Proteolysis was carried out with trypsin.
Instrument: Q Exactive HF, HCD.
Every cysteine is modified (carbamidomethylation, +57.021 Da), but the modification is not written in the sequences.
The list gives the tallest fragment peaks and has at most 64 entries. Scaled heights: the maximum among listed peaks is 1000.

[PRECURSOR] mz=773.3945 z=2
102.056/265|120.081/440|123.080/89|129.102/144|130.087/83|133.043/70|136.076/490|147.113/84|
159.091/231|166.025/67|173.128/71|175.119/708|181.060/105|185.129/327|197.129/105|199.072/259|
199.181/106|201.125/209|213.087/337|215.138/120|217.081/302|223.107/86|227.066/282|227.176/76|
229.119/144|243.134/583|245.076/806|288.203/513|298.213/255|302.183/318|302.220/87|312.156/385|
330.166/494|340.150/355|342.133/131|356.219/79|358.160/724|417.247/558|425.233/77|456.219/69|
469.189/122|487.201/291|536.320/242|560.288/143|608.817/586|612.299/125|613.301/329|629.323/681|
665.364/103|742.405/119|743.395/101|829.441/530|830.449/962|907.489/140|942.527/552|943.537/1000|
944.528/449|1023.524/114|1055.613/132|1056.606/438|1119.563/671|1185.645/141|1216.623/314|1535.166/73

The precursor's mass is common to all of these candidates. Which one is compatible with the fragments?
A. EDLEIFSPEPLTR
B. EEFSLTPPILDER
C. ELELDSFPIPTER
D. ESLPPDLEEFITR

ESLPPDLEEFITR, choice D.

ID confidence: 0.99
What each peak is: 102.056 (a1), 120.081 (imm F), 175.119 (y1), 199.072 (b2-H2O), 217.081 (b2), 312.156 (b3-H2O), 330.166 (b3), 340.150 (internal-DLE-H2O), 358.160 (internal-DLE), 487.201 (internal-DLEE), 536.320 (y4), 560.288 (y9++), 608.817 (y10++), 665.364 (y5), 907.489 (y7), 1119.563 (y9), 1216.623 (y10)